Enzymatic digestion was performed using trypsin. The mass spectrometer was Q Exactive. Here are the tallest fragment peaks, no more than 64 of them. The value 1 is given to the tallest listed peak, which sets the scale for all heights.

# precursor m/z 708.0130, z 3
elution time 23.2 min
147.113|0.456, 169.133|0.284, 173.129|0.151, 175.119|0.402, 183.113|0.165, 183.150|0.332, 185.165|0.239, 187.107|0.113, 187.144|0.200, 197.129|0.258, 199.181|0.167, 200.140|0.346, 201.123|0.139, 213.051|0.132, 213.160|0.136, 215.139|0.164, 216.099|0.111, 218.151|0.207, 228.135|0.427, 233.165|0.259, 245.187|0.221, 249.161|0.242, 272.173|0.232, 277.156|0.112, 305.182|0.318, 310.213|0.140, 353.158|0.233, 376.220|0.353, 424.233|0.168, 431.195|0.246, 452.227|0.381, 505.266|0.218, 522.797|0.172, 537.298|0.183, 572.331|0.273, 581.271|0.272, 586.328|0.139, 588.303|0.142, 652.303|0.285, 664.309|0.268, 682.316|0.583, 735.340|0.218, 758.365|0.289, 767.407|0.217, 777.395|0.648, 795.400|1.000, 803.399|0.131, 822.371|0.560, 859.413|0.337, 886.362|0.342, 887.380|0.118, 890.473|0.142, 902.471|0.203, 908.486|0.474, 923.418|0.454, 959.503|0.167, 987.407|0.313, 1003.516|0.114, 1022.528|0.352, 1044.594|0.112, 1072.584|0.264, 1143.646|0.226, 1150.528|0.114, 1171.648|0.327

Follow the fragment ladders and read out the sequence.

For precursor m/z 708.0130 and charge 3+: neutral mass 2121.017 Da.

y ladder, read from the C-terminal end, beginning with water plus a proton (19.018):
y1 147.113: +128.095 = K
y2 218.151: +71.038 = A
y3 305.182: +87.031 = S
y4 376.220: +71.038 = A
y5 505.266: +129.046 = E
y6 652.303: +147.037 = M(+15.99)
y8 886.362: +234.059 = possibly M(+15.99) + S (order not shown)
y9 987.407: +101.045 = T
Gap between the last y ion and the whole peptide (MH+): 1134.62 = residues not identified by this step

b-ion ladder, read starting at the N-terminus, from a single proton (1.007):
b? 216.099: +215.092 = possibly N + T, or Q + S (order not shown)
b? 353.158: +137.059 = H
b? 452.227: +99.069 = V
b? 581.271: +129.044 = E
b? 682.316: +101.045 = T
b? 795.400: +113.084 = L/I
b? 908.486: +113.086 = L/I
b? 1022.528: +114.042 = N

Joining the ladders at b 1022.528 and y 987.407: 113.10 = L/I

From these steps alone: [gap 215.092]HVETLLNLT[gap 234.059]M(+15.99)EASAK. Any L could be I.

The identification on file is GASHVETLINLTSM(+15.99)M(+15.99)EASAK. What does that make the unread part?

The gap of 215.092 is GAS, calculated 215.091.
The gap of 234.059 is SM(+15.99), calculated 234.067.
The peptide's calculated mass is 2121.008 Da.

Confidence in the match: high
Matched peaks: 147.11: y1, 187.14: int(TL-CO), 197.13: int(TL-H2O), 200.14: y2-H2O, 201.12: y2-NH3, 215.14: int(TL), 216.10: b3, 218.15: y2, 228.14: int(IN), 305.18: y3, 353.16: b4, 376.22: y4, 424.23: a5, 452.23: b5, 505.27: y5, 581.27: b6, 588.30: y6-CH4SO, 652.30: y6, 664.31: y12++, 682.32: b7, 735.34: y7-CH4SO, 767.41: a8, 777.40: b8-H2O, 795.40: b8, 822.37: y8-CH4SO, 886.36: y8, 890.47: b9-H2O, 908.49: b9, 923.42: y9-CH4SO, 987.41: y9, 1022.53: b10